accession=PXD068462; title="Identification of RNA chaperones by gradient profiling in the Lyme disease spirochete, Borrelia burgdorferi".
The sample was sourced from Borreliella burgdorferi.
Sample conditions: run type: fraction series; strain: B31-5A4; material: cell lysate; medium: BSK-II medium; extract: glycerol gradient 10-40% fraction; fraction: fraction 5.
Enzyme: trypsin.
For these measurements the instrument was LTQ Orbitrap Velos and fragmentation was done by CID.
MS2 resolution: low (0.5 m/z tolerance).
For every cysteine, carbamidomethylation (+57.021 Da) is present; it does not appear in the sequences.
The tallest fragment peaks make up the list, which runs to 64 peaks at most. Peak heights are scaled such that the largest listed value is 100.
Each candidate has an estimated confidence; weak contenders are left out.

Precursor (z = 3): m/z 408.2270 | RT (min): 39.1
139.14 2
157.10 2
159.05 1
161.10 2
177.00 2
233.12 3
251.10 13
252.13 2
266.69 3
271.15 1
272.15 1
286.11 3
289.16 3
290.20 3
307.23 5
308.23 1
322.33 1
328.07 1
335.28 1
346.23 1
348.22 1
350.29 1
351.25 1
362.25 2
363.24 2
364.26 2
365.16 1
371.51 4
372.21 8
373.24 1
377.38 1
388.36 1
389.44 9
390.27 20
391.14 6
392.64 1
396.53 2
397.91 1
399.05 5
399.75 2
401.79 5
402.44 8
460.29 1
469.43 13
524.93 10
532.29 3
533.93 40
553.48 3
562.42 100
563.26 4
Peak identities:
157.10  b2
266.69  y5++
286.11  b3
399.05  b4
402.44  prec-H2O+++
469.43  y8++
524.93  y9-H2O++
532.29  y5
533.93  y9++
562.42  y10++
Peptide call: VGEIYEGTVKK
ID confidence: 0.90
Theoretical neutral mass: 1221.6605 Da
Error: -1.1 ppm
Bond coverage: 5 of 10
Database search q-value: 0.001
From protein: Polyribonucleotide nucleotidyltransferase (pnp, O51745)
Residues: 615-625
Order not fixed by the main ion series: Y5-E6, G7-K11